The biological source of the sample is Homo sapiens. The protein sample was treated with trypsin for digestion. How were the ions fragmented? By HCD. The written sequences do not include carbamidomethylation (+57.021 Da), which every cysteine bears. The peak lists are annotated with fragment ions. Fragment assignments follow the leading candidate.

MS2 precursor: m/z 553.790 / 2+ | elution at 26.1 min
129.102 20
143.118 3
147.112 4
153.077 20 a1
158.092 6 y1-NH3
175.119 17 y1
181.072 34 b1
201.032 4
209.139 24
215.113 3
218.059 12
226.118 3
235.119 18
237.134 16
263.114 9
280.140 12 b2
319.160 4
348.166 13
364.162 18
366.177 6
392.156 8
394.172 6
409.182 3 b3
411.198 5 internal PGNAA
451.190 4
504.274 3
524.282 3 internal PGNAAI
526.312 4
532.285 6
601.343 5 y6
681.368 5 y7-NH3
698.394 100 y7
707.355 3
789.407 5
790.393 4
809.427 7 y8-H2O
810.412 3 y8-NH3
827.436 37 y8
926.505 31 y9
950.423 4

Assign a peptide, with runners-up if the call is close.
  [Carbamyl]-HVEPGNAAIR, probability 0.99

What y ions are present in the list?
y1, y6, y7, y8 and y9.

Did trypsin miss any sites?
Missed sites: 0.

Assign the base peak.
m/z 698.394 represents y7, namely the last 7 residues (PGNAAIR), charge 1+.